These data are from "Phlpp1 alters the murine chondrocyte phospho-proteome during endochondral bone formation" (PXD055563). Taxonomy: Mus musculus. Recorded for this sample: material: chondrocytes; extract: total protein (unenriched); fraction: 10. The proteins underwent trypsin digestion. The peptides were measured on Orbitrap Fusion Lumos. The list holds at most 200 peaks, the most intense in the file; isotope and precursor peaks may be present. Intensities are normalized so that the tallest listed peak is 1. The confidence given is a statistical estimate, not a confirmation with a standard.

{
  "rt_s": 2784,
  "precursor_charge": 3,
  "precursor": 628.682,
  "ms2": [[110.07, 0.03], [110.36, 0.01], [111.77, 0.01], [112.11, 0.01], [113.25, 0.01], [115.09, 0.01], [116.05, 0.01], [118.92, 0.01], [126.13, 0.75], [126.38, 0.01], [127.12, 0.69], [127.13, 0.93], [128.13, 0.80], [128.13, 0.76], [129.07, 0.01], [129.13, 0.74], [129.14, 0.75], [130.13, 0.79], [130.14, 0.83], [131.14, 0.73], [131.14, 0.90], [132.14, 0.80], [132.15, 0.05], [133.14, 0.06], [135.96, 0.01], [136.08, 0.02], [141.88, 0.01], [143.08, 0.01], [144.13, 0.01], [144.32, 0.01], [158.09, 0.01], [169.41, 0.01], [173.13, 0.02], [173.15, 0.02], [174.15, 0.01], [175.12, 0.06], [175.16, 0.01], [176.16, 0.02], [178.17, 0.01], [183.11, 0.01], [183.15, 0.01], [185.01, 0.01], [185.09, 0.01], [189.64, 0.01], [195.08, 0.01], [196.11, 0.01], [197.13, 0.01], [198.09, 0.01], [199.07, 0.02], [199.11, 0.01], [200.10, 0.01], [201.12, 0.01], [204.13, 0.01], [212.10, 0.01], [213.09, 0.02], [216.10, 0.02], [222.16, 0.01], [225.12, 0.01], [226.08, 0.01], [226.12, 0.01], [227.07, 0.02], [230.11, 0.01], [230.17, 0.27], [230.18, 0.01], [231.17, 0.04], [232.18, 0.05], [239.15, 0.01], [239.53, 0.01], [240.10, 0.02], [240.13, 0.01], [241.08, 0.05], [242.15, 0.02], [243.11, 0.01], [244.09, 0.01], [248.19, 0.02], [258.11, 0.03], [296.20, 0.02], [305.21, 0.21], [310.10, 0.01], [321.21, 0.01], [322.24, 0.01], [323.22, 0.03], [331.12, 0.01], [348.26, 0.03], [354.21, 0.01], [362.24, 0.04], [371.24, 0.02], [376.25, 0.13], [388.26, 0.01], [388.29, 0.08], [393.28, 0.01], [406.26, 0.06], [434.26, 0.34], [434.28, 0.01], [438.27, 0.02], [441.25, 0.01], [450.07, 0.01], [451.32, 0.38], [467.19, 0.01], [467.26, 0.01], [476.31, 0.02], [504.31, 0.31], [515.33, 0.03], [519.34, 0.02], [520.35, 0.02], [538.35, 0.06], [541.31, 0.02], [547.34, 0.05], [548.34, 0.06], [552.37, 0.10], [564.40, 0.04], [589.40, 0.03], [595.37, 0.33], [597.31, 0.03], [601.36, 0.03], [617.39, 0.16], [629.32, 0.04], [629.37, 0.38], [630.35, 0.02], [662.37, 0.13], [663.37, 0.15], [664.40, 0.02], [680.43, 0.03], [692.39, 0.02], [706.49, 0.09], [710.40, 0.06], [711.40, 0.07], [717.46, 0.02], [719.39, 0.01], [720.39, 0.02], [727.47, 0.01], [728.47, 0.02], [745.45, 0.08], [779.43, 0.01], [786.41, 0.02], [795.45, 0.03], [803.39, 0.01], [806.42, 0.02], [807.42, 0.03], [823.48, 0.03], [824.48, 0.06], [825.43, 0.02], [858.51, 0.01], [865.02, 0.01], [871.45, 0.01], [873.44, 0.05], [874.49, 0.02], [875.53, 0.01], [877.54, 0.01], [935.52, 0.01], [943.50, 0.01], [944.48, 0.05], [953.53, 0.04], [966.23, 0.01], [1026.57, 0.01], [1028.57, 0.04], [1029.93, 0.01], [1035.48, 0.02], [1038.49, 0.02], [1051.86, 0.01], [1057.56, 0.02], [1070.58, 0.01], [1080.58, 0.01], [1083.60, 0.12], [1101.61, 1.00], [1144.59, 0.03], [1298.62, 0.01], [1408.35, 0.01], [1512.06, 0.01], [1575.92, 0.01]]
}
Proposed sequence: [TMTpro]-AQLQESQDQTK[TMTpro] (prob. 0.99)
PTMs: a TMTpro tag on the N-terminus and a TMTpro tag on K11; Chemical formula: C67[13C]14H136N18[15N]4O28; Theoretical neutral mass: 1883.0246 Da; Intensity explained: 68%; Source protein: Golgb1 protein (Golgb1, B2RWW2); Organism: Mus musculus; Measured neutral mass: 1883.024 Da; Order taken from the database: S6-Q7
Fragment annotation:
tag reporter	126.13
tag reporter	127.12
tag reporter	127.13
tag reporter	128.13
tag reporter	128.13
tag reporter	129.13
tag reporter	129.14
tag reporter	130.13
tag reporter	130.14
tag reporter	131.14
tag reporter	131.14
tag reporter	132.14
tag reporter	132.15
tag reporter	133.14
cleaved tag	305.21
internal SQD	331.12
a1	348.26
b1	376.25
y1	451.32
a2	476.31
b2	504.31
y2	552.37
a3	589.40
b3	617.39
y3	680.43
a4	717.46
b4	745.45
y4	795.45
b5	874.49